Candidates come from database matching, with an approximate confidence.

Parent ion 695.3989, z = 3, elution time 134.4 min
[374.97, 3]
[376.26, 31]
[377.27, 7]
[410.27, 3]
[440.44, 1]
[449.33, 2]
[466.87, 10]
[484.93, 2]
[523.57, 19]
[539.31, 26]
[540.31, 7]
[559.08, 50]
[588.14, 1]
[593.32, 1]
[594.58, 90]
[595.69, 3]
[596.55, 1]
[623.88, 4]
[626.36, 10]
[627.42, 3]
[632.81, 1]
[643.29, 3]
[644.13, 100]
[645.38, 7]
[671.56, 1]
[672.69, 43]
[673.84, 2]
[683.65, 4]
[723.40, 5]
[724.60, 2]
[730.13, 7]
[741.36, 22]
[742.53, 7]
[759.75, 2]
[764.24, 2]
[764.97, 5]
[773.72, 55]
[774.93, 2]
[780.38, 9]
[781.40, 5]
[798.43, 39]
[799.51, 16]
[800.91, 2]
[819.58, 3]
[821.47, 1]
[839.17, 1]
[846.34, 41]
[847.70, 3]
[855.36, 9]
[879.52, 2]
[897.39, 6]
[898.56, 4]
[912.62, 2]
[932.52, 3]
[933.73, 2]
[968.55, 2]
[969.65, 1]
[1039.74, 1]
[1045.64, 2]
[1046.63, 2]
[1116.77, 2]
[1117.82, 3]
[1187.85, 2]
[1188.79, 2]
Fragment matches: 376.26: y1 +K(tmt), 539.31: y2 +Y, 626.36: y3 +S, 741.36: y4 +D, 798.43: y5 +G, 897.39: y6 +V, 968.55: y7 +A, 846.34: y14++, 819.58: b5, 932.52: b6 +L, 466.87: b6++, 1045.64: b7 +L, 523.57: b7++, 1116.77: b8 +A, 559.08: b8++, 594.58: b9++ +A, 644.13: b10++ +V, 672.69: b11++ +G, 730.13: b12++ +D, 773.72: b13++ +S, 855.36: b14++ +Y, 723.40: y4-H2O, 780.38: y5-H2O, 377.27: y1 isotope, 540.31: y2 isotope, 627.42: y3 isotope, 724.60: y4-H2O isotope, 742.53: y4 isotope, 799.51: y5 isotope, 969.65: y7 isotope
ID: (tmt)-YVQQALLAAVGDSYK(tmt)
Probability correct: 99%
Calculated monoisotopic mass: 2083.1719 Da
Error: +1.4 ppm
Bonds covered: 11 of 14
Protein match: Ankyrin repeat protein (PAPYR_10338, A0ABQ8U654)
Location: 2009-2023
Organism: Paratrimastix pyriformis
Observed mass: 2083.175 Da

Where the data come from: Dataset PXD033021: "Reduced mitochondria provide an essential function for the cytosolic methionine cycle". Material from Paratrimastix pyriformis was analysed. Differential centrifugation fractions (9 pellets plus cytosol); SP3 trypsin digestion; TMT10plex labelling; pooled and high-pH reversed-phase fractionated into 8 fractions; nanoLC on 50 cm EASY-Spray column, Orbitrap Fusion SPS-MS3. The protease used was trypsin. Spectra from Orbitrap Fusion, fragmentation method CID. Fragments were measured at unit resolution, so match them within 0.5 m/z.